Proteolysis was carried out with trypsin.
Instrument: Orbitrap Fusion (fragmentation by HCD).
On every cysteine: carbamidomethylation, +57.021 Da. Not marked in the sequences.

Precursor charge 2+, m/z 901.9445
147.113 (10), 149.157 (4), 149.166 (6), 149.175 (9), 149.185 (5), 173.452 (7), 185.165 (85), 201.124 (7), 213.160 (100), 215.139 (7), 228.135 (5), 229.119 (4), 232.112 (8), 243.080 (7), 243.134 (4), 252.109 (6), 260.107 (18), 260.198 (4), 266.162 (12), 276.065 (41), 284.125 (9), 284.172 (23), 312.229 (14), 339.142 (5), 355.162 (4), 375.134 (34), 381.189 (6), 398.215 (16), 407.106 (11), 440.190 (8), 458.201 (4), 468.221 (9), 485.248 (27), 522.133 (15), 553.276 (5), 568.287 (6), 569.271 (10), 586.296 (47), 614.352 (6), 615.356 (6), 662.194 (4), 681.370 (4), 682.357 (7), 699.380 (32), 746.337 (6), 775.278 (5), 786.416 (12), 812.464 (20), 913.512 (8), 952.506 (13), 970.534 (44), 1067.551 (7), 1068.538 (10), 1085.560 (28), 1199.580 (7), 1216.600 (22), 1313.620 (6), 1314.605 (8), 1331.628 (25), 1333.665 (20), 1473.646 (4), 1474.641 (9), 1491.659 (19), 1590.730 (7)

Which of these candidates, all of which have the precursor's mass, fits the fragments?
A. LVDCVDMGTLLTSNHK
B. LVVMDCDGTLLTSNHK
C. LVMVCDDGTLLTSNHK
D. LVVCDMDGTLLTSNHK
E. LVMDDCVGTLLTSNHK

Result: D, LVVCDMDGTLLTSNHK.

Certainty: 99%
Ions assigned: 147.113 y1, 284.172 y2, 398.215 y3, 485.248 y4, 586.296 y5, 699.380 y6, 812.464 y7, 913.512 y8, 970.534 y9, 1085.560 y10, 1216.600 y11, 1331.628 y12, 1491.659 y13, 746.337 y13²⁺, 1590.730 y14, 213.160 b2, 312.229 b3, 266.162 y2-H2O, 381.189 y3-NH3, 468.221 y4-NH3, 568.287 y5-H2O, 681.370 y6-H2O, 682.357 y6-NH3, 1067.551 y10-H2O, 1068.538 y10-NH3, 1313.620 y12-H2O, 1314.605 y12-NH3, 1473.646 y13-H2O, 1474.641 y13-NH3, 569.271 b5-H2O, 1199.580 b11-H2O, 185.165 a2, 215.139 internal-TL, 232.112 internal-VC-CO, 252.109 internal-NH, 260.107 internal-VC, 276.065 internal-CD, 339.142 internal-SNH, 375.134 internal-VCD, 407.106 internal-CDM, 440.190 internal-TSNH, 522.133 internal-CDMD